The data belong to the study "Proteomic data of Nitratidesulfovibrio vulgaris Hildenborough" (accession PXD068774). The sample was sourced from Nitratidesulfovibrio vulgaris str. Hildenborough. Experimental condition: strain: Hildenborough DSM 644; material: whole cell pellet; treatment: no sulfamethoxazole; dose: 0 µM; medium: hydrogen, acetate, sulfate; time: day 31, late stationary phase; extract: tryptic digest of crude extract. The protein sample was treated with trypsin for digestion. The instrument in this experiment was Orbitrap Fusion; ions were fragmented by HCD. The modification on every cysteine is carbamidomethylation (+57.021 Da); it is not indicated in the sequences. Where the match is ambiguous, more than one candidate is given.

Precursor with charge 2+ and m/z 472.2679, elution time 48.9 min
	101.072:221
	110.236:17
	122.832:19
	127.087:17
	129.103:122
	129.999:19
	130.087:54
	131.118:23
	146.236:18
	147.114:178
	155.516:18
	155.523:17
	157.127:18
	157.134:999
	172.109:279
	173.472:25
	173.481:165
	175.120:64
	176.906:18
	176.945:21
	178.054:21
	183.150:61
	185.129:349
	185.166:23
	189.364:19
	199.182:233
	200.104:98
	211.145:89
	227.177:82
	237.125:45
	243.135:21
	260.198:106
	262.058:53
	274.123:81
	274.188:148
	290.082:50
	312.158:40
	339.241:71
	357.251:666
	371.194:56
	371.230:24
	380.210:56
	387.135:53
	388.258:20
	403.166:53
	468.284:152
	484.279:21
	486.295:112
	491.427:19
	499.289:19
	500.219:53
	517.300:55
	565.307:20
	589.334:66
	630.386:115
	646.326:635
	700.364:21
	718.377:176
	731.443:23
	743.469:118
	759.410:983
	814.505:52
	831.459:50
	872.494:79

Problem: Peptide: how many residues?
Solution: 8 residues long.

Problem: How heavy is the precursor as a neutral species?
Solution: In daltons, 942.521, from (m/z − 1.00728) × 2.

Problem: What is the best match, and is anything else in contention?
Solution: ALLCEPLK [very strong]

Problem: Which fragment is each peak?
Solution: {"a(2)+": 157.13, "y(6)+": 759.41, "y(3)+": 357.25, "y(5)+": 646.33, "b(2)+": 185.13, "internal LL-CO": 199.18, "y(1)+": 147.11, "y(4)-H2O+": 468.28, "y(1)-H2O+": 129.10, "y(4)+": 486.30, "y(2)+": 260.20, "internal PL": 211.15, "internal LL": 227.18, "internal LC": 274.12, "y(7)+": 872.49, "y(3)-H2O+": 339.24, "internal PL-CO": 183.15, "y(6)++": 380.21, "y(1)-NH3+": 130.09, "internal LCEP": 500.22, "internal CEP": 387.14, "internal LCE": 403.17, "internal CE": 290.08}

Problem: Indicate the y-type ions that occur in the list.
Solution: y1, y2, y3, y4, y5, y6 and y7.

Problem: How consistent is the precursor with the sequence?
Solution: We calculate m/z 472.2677, so the error is +0.4 ppm.

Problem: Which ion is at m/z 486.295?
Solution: That peak, m/z 486.295, is y(4)+: the last 4 residues (EPLK), charge 1+.